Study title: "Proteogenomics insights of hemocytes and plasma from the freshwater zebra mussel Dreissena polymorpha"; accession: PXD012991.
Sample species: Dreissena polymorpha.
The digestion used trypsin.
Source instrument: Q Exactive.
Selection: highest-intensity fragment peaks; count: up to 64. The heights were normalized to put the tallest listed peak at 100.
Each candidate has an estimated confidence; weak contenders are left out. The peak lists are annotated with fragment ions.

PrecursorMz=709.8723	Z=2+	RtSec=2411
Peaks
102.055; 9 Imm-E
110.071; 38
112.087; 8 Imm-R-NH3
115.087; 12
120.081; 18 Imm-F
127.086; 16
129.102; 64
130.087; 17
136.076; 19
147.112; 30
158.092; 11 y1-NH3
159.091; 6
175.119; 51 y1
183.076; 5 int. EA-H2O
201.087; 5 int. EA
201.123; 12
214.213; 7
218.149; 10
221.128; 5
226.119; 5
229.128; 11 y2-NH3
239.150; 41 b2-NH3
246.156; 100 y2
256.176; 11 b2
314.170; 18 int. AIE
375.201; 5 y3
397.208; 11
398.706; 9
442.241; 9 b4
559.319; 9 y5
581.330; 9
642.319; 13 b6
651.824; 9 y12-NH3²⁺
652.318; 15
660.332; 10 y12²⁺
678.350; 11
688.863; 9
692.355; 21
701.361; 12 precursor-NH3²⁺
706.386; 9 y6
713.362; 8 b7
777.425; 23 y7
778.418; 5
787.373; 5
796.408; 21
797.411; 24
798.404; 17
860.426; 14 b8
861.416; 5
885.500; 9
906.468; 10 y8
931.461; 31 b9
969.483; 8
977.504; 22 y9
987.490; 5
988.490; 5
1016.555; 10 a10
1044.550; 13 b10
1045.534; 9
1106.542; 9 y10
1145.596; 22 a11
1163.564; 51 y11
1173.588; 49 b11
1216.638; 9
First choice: VRGEAEAFAIEAR 0.99
Molecular formula: C61H99N19O20
Precursor mass error: -0.9 ppm
Bond coverage: 12 of 12
From protein: Band 7 domain-containing protein (DPMN_150656, A0A9D4FI36)
Taxon: Dreissena polymorpha
Residues the ladder does not order: none